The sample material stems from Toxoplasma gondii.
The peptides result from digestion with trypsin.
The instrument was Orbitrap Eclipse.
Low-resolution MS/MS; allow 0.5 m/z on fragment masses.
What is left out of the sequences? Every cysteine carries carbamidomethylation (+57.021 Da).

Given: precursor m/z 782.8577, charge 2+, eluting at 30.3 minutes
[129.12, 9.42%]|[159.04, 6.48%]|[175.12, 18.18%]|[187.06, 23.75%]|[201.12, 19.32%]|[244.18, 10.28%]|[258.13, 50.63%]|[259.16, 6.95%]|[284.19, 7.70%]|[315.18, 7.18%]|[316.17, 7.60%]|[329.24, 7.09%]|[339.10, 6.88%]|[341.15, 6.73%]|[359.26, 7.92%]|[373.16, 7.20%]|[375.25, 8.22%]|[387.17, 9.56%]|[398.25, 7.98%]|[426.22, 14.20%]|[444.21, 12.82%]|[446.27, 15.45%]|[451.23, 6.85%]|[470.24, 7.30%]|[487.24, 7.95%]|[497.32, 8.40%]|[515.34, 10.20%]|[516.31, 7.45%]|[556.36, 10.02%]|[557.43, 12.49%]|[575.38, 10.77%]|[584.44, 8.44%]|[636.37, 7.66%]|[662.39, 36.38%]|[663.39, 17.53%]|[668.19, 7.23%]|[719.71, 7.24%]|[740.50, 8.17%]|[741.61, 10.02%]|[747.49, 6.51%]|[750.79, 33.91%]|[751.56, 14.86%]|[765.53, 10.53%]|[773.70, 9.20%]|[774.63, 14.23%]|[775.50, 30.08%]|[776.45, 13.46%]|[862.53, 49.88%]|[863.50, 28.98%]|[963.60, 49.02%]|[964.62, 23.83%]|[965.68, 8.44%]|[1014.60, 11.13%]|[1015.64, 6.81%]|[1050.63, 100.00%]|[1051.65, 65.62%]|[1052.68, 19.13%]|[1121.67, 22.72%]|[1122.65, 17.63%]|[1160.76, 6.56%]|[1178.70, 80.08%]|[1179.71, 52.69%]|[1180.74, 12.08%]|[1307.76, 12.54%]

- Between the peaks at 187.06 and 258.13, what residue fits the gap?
  Taking the difference yields 71.07, in agreement with alanine (A), residue mass 71.04.

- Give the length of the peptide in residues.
  The peptide is 16 residues long.

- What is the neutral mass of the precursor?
  Taking the proton mass 1.00728 off the m/z and then multiplying by 2 gives 1563.701 Da.

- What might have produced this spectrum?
  ADAEGASTSLSEAAER
Assignment confidence: 0.99
Alternative assignments: none

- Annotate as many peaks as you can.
  1050.63 = y10, 1178.70 = y12, 1051.65 = y10 isotope, 1179.71 = y12 isotope, 258.13 = b3, 862.53 = y8, 963.60 = y9, 662.39 = y6, 775.50 = y7, 863.50 = y8 isotope, 964.62 = y9 isotope, 187.06 = b2, 1121.67 = y11, 175.12 = y1, 1122.65 = y11 isotope, 663.39 = y6 isotope, 446.27 = y4, 426.22 = b5-H2O, 776.45 = y7 isotope, 444.21 = b5, 1307.76 = y13, 557.43 = y5-H2O, 575.38 = y5, 515.34 = b6, 387.17 = b4, 584.44 = b7-H2O, 497.32 = b6-H2O, 375.25 = y3, 487.24 = a6, 359.26 = a4, 1160.76 = y12-H2O, 747.49 = y15++, 159.04 = a2

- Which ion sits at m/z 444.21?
  The ion b5 gives the peak at m/z 444.21; it corresponds to the first 5 residues (ADAEG), charge 1+.

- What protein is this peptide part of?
  COX19 cytochrome c oxidase assembly family protein (TGME49_254260, S8FDH3), residues 50 to 65.

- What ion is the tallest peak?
  At m/z 1050.63 the ion is y10, which denotes the last 10 residues (STSLSEAAER), charge 1+.

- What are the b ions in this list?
  b2, b3, b4, b5 and b6.